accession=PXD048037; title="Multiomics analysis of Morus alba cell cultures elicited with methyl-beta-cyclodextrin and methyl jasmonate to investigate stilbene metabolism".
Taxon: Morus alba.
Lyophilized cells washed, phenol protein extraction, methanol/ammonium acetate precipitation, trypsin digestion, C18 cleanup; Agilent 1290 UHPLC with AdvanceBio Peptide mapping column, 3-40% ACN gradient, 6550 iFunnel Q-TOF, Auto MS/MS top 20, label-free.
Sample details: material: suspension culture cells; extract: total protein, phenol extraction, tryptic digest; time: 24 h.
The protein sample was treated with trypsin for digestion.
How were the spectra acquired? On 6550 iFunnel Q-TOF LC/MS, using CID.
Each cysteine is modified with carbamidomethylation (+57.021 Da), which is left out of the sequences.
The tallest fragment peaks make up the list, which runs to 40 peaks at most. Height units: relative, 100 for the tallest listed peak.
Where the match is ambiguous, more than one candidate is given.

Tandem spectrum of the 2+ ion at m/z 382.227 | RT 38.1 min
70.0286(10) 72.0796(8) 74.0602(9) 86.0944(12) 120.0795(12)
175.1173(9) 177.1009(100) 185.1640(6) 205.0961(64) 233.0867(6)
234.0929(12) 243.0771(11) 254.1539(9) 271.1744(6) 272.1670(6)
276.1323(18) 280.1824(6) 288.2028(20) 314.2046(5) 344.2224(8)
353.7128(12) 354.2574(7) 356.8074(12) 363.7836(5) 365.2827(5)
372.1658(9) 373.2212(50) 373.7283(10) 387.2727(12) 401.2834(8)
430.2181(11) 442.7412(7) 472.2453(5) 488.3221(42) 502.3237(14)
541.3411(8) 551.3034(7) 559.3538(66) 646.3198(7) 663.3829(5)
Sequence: GFATVIR
Assignment confidence: confident
Elemental formula: C35H58N10O9; Explained intensity: 72%; Protein match: Ribonuclease (L484_011603, W9RKR0); Protein positions: 516-522; Measured neutral mass: 762.439 Da
Peak annotations:
mz,ion
175.1173,y1
288.2028,y2
387.2727,y3
488.3221,y4
559.3538,y5
280.1824,y5^2
353.7128,y6^2
205.0961,b2
276.1323,b3
271.1744,y2-17
541.3411,y5-18
177.1009,a2
373.2212,prec-18^2
314.2046,int. TVI
72.0796,immonium V
74.0602,immonium T
86.0944,immonium L/I
120.0795,immonium F